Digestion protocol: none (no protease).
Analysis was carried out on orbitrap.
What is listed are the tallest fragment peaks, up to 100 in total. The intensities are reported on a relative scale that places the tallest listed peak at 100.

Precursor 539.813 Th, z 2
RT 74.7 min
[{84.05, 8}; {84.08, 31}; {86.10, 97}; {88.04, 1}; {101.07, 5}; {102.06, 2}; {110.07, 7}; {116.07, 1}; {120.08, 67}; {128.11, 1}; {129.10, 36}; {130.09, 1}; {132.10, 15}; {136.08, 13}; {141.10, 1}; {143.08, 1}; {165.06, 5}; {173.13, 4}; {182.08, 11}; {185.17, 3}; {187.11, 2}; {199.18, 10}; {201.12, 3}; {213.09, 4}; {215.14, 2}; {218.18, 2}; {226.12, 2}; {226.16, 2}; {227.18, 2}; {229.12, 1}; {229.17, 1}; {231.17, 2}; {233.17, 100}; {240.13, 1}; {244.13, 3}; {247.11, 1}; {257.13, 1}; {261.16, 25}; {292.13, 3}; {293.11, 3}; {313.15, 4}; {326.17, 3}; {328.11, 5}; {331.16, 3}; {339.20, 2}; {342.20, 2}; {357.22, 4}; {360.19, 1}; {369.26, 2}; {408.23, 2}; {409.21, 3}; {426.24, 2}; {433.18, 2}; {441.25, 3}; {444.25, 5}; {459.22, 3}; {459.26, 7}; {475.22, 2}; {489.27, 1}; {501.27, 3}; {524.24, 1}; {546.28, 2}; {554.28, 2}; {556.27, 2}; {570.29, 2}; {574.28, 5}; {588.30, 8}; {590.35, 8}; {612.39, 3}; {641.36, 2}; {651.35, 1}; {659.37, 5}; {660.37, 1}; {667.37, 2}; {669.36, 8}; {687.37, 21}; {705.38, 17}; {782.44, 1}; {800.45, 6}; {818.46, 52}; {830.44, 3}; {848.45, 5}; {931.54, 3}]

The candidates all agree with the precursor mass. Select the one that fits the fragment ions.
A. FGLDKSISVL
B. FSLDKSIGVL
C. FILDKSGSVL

FILDKSGSVL, option C. The b and y ion matches total 4 for A, 4 for B and 9 for C.

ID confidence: confident
Fragment assignments: 84.08 K-17 immonium, 86.10 L/I immonium, 88.04 D immonium, 120.08 F immonium, 132.10 y1, 187.11 internal SV, 199.18 internal IL-28, 201.12 internal LD-28, 227.18 internal IL, 229.12 internal LD, 231.17 y2, 233.17 a2, 244.13 internal DK, 261.16 b2, 313.15 internal DKS-18, 331.16 internal DKS, 342.20 internal ILD, 357.22 y4-18, 360.19 internal KSGS, 444.25 y5-18, 489.27 b4, 590.35 y6, 687.37 b6-17, 705.38 y7, 800.45 y8-18, 818.46 y8, 830.44 b8-18, 848.45 b8, 931.54 y9